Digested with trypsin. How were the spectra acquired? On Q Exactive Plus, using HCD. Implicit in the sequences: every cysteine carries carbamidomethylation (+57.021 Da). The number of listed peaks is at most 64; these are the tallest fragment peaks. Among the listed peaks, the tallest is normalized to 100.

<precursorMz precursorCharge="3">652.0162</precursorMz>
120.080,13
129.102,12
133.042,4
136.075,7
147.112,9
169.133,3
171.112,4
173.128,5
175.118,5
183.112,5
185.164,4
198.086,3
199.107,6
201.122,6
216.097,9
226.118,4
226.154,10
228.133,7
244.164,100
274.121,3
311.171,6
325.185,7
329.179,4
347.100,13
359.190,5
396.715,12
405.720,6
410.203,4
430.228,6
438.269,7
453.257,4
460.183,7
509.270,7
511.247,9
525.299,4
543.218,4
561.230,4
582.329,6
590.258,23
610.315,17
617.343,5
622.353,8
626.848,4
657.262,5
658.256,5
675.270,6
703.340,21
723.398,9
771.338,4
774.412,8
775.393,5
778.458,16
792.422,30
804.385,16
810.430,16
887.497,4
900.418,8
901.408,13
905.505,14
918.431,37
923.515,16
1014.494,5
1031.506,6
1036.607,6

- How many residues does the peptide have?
  Length: 18 residues.

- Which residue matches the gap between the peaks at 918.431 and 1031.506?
  Delta = 113.075; match: leucine or isoleucine (L/I) (residue mass 113.084).

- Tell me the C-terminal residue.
  Lysine [K].

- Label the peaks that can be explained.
  * 147.11 = y1 +K
* 244.16 = y2 +P
* 359.19 = y3 +D
* 430.23 = y4 +A
* 590.26 = y5 +C
* 703.34 = y6 +L
* 804.39 = y7 +T
* 918.43 = y8 +N
* 1031.51 = y9 +L
* 199.11 = b2 +TP
* 511.25 = b5 +SPQ
* 610.32 = b6 +V
* 723.40 = b7 +L
* 810.43 = b8 +S
* 923.52 = b9 +L
* 1036.61 = b10 +L
* 129.10 = y1-H2O
* 226.15 = y2-H2O
* 900.42 = y8-H2O
* 901.41 = y8-NH3
* 1014.49 = y9-NH3
* 792.42 = b8-H2O
* 905.51 = b9-H2O
* 171.11 = a2
* 173.13 = int. LS-CO
* 183.11 = int. LS-H2O
* 198.09 = int. NT-H2O
* 201.12 = int. LS
* 216.10 = int. NT
* 226.12 = int. PQ
* 228.13 = int. QV
* 274.12 = int. LC
* 311.17 = int. LNT-H2O
* 325.19 = int. PQV
* 329.18 = int. LNT
* 347.10 = int. CAD
* 410.20 = int. PSPQ
* 438.27 = int. PQVL
* 460.18 = int. LCAD
* 509.27 = int. PSPQV
* 525.30 = int. PQVLS
* 622.35 = int. PSPQVL
* 133.04 = immonium C(cam)

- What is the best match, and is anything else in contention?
  1) TPSPQVLSLLNTLCADPK, 0.99